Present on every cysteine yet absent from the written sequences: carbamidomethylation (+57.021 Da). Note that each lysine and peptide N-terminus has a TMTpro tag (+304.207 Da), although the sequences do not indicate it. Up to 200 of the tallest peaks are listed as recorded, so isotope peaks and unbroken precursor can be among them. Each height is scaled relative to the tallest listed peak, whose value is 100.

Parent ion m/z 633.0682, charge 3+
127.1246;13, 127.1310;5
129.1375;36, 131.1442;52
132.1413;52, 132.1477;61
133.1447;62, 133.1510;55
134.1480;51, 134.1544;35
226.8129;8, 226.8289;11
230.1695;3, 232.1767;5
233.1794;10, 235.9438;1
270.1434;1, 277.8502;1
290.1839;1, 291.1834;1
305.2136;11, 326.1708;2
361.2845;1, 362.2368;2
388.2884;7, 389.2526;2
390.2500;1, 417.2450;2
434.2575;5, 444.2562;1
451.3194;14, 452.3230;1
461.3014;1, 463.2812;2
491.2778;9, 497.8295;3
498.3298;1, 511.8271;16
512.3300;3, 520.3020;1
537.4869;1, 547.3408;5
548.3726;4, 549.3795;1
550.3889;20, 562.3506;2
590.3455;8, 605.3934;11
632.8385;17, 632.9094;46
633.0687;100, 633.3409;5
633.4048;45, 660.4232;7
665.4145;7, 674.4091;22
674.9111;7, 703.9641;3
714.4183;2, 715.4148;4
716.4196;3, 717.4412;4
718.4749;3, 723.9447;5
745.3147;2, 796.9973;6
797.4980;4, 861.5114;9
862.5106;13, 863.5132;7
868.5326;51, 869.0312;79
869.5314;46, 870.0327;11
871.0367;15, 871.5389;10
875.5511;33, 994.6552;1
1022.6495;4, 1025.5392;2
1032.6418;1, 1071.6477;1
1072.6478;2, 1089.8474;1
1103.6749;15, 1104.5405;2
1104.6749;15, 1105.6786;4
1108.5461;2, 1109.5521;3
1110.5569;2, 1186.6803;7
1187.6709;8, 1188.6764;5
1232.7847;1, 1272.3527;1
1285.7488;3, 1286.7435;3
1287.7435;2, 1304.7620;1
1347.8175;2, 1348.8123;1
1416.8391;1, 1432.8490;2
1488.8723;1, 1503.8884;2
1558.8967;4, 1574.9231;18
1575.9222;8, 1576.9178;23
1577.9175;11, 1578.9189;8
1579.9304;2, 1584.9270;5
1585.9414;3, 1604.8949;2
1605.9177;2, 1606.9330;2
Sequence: GEVKPLDVK, probability 0.99
Modified residues: only the fixed ones
Calculated mass: 1896.1866 Da
Precursor error: -2.0 ppm
Matched intensity: 55%
Cleavages seen: 7 of 8
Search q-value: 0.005
Measured neutral mass: 1896.183 Da
Specificity: one end was not made by the enzyme
Peaks accounted for: {"127.12": "reporter ion", "127.13": "reporter ion", "129.14": "reporter ion", "131.14": "reporter ion", "132.14": "reporter ion", "132.15": "reporter ion", "133.14": "reporter ion", "133.15": "reporter ion", "134.15": "reporter ion", "134.15": "reporter ion", "305.21": "cleaved tag", "326.17": "int(PLD)", "362.24": "b1", "451.32": "y1", "452.32": "y1 isotope", "463.28": "a2", "491.28": "b2", "511.83": "b4++", "512.33": "b4++ isotope", "550.39": "y2", "562.35": "a3", "590.35": "b3", "633.07": "prec+++", "633.40": "prec+++ isotope", "665.41": "y3", "674.41": "b7++", "674.91": "b7++ isotope", "703.96": "y7++", "723.94": "b8++", "875.55": "y5", "994.66": "a4", "1022.65": "b4", "1232.78": "b6", "1347.82": "b7", "1348.81": "b7 isotope"}

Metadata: Cleaved with trypsin. Which instrument? Orbitrap Fusion Lumos.